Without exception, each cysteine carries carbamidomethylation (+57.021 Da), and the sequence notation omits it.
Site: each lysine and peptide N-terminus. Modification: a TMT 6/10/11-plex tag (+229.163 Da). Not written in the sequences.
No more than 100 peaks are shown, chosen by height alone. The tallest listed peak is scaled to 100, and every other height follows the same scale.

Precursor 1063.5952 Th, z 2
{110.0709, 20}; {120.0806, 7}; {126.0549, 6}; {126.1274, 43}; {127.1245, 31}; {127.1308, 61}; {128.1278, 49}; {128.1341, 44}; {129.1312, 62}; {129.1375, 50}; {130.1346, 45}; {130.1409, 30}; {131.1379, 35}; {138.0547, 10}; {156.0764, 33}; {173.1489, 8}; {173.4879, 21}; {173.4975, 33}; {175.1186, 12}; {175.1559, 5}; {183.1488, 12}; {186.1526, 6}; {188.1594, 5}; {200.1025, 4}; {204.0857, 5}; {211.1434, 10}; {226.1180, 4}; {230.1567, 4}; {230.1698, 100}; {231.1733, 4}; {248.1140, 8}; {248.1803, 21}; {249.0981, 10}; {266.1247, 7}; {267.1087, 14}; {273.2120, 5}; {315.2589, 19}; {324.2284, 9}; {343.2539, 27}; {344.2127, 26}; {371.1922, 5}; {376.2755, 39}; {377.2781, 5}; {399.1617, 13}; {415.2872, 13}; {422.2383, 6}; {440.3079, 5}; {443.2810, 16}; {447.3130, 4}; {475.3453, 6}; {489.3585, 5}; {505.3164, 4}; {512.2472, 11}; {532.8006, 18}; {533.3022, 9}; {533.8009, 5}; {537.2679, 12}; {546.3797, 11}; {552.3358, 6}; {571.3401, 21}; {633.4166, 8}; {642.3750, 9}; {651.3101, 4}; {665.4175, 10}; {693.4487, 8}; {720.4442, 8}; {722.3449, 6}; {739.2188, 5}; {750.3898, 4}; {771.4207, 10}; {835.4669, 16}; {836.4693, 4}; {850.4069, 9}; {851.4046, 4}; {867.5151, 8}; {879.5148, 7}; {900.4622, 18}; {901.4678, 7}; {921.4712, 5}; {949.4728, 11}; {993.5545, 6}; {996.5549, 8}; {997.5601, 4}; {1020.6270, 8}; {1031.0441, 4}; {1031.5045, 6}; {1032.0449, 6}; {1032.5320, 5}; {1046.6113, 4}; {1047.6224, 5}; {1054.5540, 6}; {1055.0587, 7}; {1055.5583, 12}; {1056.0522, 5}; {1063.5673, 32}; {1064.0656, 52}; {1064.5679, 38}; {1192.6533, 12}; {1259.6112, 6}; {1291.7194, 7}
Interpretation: LPPQVDNAQVPLILDQH, near certain
Modified residues: only the fixed ones
Observed mass: 2125.176 Da
Order not fixed by the main ion series: P3-Q4, V5-D6, A8-Q9, P11-I13, D15-Q16
Assignments: 110.0709 [imm H]; 126.1274 [tag reporter]; 127.1245 [tag reporter]; 127.1308 [tag reporter]; 128.1278 [tag reporter]; 128.1341 [tag reporter]; 129.1312 [tag reporter]; 129.1375 [tag reporter]; 130.1346 [tag reporter]; 130.1409 [tag reporter]; 131.1379 [tag reporter]; 156.0764 [y1]; 230.1698 [whole tag]; 231.1733 [whole tag+i]; 266.1247 [y2-H2O]; 267.1087 [y2-NH3]; 315.2589 [a1]; 324.2284 [int. PLI]; 343.2539 [b1]; 399.1617 [y3]; 422.2383 [int. PPQV]; 440.3079 [b2]; 512.2472 [y4]; 537.2679 [int. PPQVD]; 552.3358 [int. PLILD]; 651.3101 [int. PPQVDN]; 665.4175 [b4]; 835.4669 [y7]; 836.4693 [y7+i]; 879.5148 [b6]; 993.5545 [b7]; 1192.6533 [b9]; 1291.7194 [b10]
Further peaks fit a co-eluting peptide: NVQAEEMVEFSSGLK/2 at m/z 1063.56, with 376.2755 [y1]; 443.2810 [b2]; 489.3585 [y2]; 546.3797 [y3]; 571.3401 [b3]; 633.4166 [y4]; 642.3750 [b4]; 720.4442 [y5]; 771.4207 [b5]; 867.5151 [y6]; 900.4622 [b6]; 996.5549 [y7]; 1031.5045 [b7]; 1259.6112 [b9]

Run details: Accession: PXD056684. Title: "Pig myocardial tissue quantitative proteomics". In terms of species, the sample is from Sus scrofa domesticus. Sample conditions: strain: Large White; material: myocardial tissue. Proteolysis was carried out with trypsin. Fragment spectra were generated by HCD and measured on Orbitrap Fusion.